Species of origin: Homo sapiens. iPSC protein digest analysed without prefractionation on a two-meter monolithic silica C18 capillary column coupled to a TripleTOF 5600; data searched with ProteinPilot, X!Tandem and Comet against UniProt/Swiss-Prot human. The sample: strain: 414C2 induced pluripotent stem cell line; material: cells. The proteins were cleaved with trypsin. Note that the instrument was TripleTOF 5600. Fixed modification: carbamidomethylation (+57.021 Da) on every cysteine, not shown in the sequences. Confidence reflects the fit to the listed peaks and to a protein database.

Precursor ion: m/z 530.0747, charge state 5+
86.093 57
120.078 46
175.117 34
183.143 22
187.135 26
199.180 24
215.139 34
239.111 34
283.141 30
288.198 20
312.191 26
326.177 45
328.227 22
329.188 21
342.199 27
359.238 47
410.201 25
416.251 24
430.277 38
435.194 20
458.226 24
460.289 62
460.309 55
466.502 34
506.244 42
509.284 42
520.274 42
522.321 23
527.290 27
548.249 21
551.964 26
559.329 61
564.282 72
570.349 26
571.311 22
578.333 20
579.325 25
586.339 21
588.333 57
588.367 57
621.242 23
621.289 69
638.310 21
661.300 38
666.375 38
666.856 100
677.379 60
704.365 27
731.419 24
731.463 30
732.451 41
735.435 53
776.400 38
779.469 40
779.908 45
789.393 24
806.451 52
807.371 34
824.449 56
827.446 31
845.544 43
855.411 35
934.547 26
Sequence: THPVEIFYTPEPERDYLEAAIR - 90%
Mods: none; Calculated mass: 2645.3126 Da; Error: +9.3 ppm; Matched intensity: 25%; Bonds covered: 9 of 21; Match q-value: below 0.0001
Peak identities:
ion	m/z
immonium F	120.078
y1	175.117
b2	239.111
y2	288.198
y3	359.238
y4	430.277
y13+++	520.274
y5	559.329
b5	564.282
int. PERDY	661.300
y11++	666.856
y13++	779.908